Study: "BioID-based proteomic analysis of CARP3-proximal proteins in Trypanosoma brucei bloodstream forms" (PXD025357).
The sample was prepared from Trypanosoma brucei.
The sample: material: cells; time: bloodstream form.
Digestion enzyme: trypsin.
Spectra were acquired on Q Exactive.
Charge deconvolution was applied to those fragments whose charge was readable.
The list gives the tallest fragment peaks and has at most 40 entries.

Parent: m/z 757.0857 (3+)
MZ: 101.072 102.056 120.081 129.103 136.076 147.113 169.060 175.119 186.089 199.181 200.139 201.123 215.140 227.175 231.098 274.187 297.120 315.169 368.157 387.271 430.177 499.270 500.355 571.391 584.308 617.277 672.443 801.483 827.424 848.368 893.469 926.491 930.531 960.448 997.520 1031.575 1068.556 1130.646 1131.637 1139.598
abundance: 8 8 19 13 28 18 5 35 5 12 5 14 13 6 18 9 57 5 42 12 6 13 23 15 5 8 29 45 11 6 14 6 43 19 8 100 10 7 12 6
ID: VGDALQSVGVAAAVTEETALLVR, probability 99%
Monoisotopic mass: 2268.2325 Da
Mass error: +1.2 ppm
From protein: Protein kinase, putative (Tb05.27M3.470, Q57Z61)
Position in protein: 776-798
Protein's organism: Trypanosoma brucei
Neutral mass: 2268.235 Da
Explained peaks:
- y9, 1031.575
- y7, 801.483
- y8, 930.531
- y1, 175.119
- y6, 672.443
- y4, 500.355
- TE internal, 231.098
- y5, 571.391
- VT internal, 201.123
- a2, 129.103
- y3, 387.271
- LL-28 internal, 199.181
- b9, 827.424
- b12, 1068.556
- y2, 274.187
- b11, 997.520
- Q immonium, 101.072
- E immonium, 102.056
- y10, 1130.646
- LL internal, 227.175
- b13, 1139.598
- b10, 926.491
- b6, 584.308